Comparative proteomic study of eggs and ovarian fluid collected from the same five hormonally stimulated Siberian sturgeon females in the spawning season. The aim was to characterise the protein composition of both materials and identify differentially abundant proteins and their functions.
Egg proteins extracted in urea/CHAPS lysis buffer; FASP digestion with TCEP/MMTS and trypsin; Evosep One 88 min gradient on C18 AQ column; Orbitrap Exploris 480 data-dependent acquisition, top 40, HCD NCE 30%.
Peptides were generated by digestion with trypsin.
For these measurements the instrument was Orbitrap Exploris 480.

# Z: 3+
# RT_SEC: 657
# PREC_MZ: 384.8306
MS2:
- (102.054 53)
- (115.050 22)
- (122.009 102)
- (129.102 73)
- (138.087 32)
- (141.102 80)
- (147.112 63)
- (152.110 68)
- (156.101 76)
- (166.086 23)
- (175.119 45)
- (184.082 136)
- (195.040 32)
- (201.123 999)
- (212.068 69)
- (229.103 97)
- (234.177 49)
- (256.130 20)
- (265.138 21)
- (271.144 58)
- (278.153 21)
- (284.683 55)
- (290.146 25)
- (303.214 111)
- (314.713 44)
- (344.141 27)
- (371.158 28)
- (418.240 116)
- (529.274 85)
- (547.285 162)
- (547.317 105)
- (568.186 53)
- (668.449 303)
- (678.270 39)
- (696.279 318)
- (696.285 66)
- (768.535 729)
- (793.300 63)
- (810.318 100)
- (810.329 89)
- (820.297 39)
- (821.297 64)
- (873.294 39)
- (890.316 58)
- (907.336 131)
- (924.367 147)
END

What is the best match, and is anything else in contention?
{"DLNNC(+45.99)EDRK": "99%"}

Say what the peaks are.
201.123 [a2], 696.279 [y5], 547.285 [y4], 924.367 [y7], 907.336 [y7-NH3], 418.240 [y3], 303.214 [y2], 810.318 [y6], 529.274 [y4-H2O], 129.102 [y1-H2O], 152.110 [y2++], 147.112 [y1], 793.300 [y6-NH3], 102.054 [E immonium], 678.270 [y5-H2O], 265.138 [y4-H2O++]